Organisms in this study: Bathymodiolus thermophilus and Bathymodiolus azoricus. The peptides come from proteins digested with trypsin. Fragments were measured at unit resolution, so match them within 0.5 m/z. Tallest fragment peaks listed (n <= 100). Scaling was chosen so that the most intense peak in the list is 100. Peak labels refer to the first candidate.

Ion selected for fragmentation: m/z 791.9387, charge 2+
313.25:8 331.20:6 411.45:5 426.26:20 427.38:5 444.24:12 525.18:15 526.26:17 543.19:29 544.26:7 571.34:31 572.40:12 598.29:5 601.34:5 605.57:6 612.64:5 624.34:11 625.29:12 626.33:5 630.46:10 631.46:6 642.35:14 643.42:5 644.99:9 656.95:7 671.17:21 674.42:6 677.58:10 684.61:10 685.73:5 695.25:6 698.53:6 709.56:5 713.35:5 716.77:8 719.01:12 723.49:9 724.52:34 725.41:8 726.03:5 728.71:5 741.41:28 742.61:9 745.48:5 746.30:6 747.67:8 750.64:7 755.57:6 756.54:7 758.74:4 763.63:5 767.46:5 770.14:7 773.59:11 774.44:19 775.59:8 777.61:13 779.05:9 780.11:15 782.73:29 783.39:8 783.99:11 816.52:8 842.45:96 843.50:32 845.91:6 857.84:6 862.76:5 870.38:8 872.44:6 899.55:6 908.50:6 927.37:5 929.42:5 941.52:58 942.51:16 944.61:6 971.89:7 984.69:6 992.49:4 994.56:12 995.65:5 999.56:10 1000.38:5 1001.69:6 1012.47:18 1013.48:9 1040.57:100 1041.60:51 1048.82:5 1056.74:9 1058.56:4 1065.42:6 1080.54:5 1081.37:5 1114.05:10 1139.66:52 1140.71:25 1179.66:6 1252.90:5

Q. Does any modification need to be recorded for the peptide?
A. No modifications to list.

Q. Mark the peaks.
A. y(7) = 745.48, y(8) +P = 842.45, y(9) +V = 941.52, y(10) +V = 1040.57, y(11) +V = 1139.66, y(13)^2 +TL = 677.58, b(3) +DNT = 331.20, b(4) +L = 444.24, b(5) +V = 543.19, b(6) +V = 642.35, b(7) +V = 741.41, b(11) = 1179.66, b(4)-H2O = 426.26, b(5)-H2O = 525.18, b(5)-NH3 = 526.26, b(6)-H2O = 624.34, b(6)-NH3 = 625.29, precursor-H2O^2 = 782.73, b(4)-H2O isotope = 427.38, b(5) isotope = 544.26, b(6)-NH3 isotope = 626.33, b(6) isotope = 643.42, b(7) isotope = 742.61, y(8) isotope = 843.50, y(9) isotope = 942.51, y(10) isotope = 1041.60, y(11) isotope = 1140.71

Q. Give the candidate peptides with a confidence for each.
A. DNTLVVVPVLEGEAK, probability 99%

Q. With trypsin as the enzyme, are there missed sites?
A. The peptide contains none.